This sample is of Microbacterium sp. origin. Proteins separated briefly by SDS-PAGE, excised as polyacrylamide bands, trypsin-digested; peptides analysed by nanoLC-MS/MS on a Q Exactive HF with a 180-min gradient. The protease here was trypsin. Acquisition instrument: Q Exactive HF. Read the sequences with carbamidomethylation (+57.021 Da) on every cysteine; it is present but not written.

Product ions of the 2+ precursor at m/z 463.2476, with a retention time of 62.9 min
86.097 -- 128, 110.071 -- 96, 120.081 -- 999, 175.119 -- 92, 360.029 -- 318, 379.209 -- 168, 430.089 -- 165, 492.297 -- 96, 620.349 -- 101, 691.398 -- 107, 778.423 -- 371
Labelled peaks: y1 +R (175.119), y3 +GF (379.209), y4 +L (492.297), y5 +Q (620.349), y6 +A (691.398), y7 +S (778.423), Imm-L/I (86.097), Imm-F (120.081)
Peptide call: FSAQLGFR
P(correct): 0.99
Modifications: none
Formula: C43H64N12O11
Monoisotopic mass: 924.4818 Da
Matched intensity: 78%